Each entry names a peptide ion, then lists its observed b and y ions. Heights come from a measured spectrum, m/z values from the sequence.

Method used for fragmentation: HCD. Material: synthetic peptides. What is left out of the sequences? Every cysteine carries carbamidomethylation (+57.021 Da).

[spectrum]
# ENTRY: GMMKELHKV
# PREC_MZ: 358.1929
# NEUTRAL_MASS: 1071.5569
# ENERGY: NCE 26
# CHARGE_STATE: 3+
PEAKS
(118.086 5) = y1;(189.069 13) = b2;(192.124 4) = y3^2;
(246.181 22) = y2;(248.666 9) = y4^2;(377.235 30) = y6^2;
(383.240 25) = y3;(442.755 100) = y7^2;(478.246 4) = b8^2;
(496.324 9) = y4;(508.275 30) = y8^2;(577.247 10) = b5;
(625.367 31) = y5;(753.462 21) = y6;(884.502 2) = y7

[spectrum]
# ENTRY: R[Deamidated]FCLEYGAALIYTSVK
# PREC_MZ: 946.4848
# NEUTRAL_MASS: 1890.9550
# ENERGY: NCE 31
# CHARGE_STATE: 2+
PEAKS
(147.113 11) = y1;(305.161 10) = b2;(333.213 9) = y3;
(434.261 24) = y4;(465.191 21) = b3;(597.324 53) = y5;
(710.408 20) = y6;(823.492 10) = y7;(894.529 24) = y8;
(965.567 18) = y9;(1022.588 92) = y10;(1185.651 100) = y11;
(1314.694 75) = y12;(1427.778 31) = y13;(1587.809 6) = y14

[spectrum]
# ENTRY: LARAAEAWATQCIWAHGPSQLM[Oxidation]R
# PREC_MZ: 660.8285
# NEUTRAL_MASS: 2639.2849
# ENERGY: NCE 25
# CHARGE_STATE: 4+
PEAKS
(175.119 1) = y1;(185.128 1) = b2;(306.677 1) = b6^2;
(342.195 3) = b7^2;(435.238 23) = y3;(470.754 18) = b9^2;
(483.304 1) = b5;(491.236 3) = y12^3;(506.753 5) = y9^2;
(521.277 10) = b10^2;(533.922 6) = y13^3;(567.605 18) = y14^3;
(591.284 7) = y15^3;(599.793 15) = y10^2;(612.346 11) = b6;
(653.310 7) = y16^3;(656.335 100) = y11^2;(665.322 3) = b12^2;
(683.383 45) = b7;(736.350 53) = y12^2;(747.382 4) = y6;
(800.380 36) = y13^2;(804.403 13) = y7;(819.395 7) = y21^3;
(850.903 57) = y14^2;(869.463 25) = b8;(886.422 35) = y15^2;
(940.500 22) = b9;(979.462 4) = y16^2;(1012.499 2) = y9;
(1041.548 3) = b10;(1169.606 2) = b11;(1198.579 2) = y10

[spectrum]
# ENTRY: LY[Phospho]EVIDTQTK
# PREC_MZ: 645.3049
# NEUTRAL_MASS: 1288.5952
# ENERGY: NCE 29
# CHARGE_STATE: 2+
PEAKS
(147.113 7) = y1;(248.160 15) = y2;(357.121 81) = b2;
(376.219 6) = y3;(477.267 39) = y4;(486.164 100) = b3;
(585.232 58) = b4;(592.294 70) = y5;(698.316 10) = b5;
(705.378 87) = y6;(804.446 48) = y7;(813.343 5) = b6;
(914.391 2) = b7;(933.489 80) = y8;(1176.518 41) = y9

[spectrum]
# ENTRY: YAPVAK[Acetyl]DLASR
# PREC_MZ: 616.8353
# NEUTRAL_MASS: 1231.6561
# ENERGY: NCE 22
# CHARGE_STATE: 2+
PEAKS
(235.108 4) = b2;(262.151 1) = y2;(431.229 1) = b4;
(499.785 100) = y9^2;(502.266 1) = b5;(535.304 3) = y10^2;
(561.299 2) = y5;(731.405 2) = y6;(802.442 5) = y7;
(901.510 1) = y8;(998.563 8) = y9